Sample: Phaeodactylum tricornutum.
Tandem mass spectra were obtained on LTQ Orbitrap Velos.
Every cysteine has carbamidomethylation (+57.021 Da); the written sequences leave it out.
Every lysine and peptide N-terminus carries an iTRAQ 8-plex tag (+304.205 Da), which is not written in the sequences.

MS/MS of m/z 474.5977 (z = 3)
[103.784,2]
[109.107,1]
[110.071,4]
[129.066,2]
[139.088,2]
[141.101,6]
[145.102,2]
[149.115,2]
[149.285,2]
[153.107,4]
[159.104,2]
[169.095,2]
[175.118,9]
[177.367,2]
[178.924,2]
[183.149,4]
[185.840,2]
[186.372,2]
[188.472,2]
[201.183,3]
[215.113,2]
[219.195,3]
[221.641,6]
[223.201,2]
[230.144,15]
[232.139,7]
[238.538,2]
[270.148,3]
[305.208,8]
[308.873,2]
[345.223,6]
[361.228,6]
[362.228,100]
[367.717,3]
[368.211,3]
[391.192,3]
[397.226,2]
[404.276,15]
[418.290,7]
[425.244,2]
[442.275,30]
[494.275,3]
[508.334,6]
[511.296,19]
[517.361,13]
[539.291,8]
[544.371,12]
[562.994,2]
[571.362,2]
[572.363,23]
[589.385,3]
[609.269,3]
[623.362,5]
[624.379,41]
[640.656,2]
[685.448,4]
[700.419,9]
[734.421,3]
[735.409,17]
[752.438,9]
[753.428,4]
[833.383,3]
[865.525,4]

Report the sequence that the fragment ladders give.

Precursor: m/z 474.5977; charge: 3+; neutral mass: 1420.771 Da.

y ladder (C-terminus first), start = water + proton (19.018):
y1 175.118: +156.100 = R
y2 232.139: +57.021 = G
y3 345.223: +113.084 = L/I
y4 442.275: +97.052 = P
y5 609.269: +166.994 = S(+79.97)
Mass difference, last y ion to MH+: 812.51 = a gap (residues unknown)

Stepping through the b ions from the N-terminus, beginning from a proton (1.007):
b1 362.228: +361.221 = G with the terminal +304.21
b3 572.363: +210.135 = a gap that may be L/I + P (this step gives no order)
b4 700.419: +128.056 = Q

From b 700.419, y 609.269 and the neutral mass: 113.10 = L/I

That gives G[210.135]QLS[+79.9663]PLGR; these steps do not settle the rest. Any L could be I.

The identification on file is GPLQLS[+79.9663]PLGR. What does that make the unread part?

210.135 Da is PL, whose residues add up to 210.137.
Whole peptide: calculated 1420.775 Da, measured 1420.771.

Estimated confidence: 99%
Identified fragments:
  175.12 y_1
  215.11 y_2-NH3
  221.64 y_4^2
  232.14 y_2
  305.21 intact tag
  345.22 y_3
  362.23 b_1
  425.24 y_4-NH3
  442.28 y_4
  511.30 y_5-H3PO4
  544.37 a_3
  572.36 b_3
  609.27 y_5
  624.38 y_6-H3PO4
  700.42 b_4
  752.44 y_7-H3PO4
  753.43 y_7-H3PO4 M+1
  833.38 y_7-NH3
  865.53 y_8-H3PO4